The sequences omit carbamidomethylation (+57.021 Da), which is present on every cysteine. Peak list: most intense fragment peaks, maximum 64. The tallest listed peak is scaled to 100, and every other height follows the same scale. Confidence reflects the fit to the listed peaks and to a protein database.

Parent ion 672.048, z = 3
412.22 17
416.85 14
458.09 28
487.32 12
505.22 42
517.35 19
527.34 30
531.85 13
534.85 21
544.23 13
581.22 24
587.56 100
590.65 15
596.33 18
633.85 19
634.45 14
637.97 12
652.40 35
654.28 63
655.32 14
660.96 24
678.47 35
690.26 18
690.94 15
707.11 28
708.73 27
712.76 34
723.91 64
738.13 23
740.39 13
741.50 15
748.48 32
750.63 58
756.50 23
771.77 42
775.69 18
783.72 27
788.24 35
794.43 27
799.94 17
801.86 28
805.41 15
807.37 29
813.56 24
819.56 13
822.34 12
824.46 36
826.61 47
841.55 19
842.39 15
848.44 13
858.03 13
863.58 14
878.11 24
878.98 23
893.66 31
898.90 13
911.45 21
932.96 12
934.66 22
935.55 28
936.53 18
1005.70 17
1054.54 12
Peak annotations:
- 587.56: y11++
- 771.77: y15++ or b17++
- 505.22: b12++
- 748.48: y6
- 878.11: b19++
- 934.66: y8 or b20++
- 841.55: b10
- 633.85: b15++
- 690.26: b16++
- 1005.70: y9
- 740.39: b9
- 819.56: y7
- 637.97: y12++
Potential peptides:
  AAGTTAPAVTPAADALYVLLK (0.90)
Formula: C92H152N22O28; Matched intensity: 23%; Source protein: Retinal guanylyl cyclase 1 (Gucy2e, P51840); Residues: 160-180; Organism: Rattus norvegicus; Measured neutral mass: 2013.122 Da

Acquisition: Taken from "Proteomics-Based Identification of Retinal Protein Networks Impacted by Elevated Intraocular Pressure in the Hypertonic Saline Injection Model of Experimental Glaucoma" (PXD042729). The sample is from Rattus norvegicus. Experimental condition: strain: Brown Norway; material: retina. The protease here was trypsin. Data were collected on LTQ Orbitrap Velos. Low-resolution MS/MS; allow 0.5 m/z on fragment masses.